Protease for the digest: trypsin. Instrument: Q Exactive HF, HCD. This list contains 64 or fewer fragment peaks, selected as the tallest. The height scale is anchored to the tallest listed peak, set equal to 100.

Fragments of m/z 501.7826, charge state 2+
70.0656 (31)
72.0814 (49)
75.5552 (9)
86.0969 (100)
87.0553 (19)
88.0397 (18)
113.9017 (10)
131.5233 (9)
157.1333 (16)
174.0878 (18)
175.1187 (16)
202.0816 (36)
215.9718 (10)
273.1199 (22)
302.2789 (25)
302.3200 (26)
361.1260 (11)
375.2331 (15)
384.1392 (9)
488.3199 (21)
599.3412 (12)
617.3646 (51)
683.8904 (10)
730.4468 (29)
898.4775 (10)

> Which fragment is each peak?
86.0969: imm(L/I)
617.3646: y5
72.0814: imm(V)
202.0816: b2
730.4468: y6
273.1199: b3
488.3199: y4
87.0553: a1
174.0878: a2
175.1187: y1
375.2331: y3
599.3412: y5-H2O

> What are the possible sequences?
NSAIEIVTR [confident]

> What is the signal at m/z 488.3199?
m/z 488.3199 = y4; the last 4 residues (IVTR), charge 1+.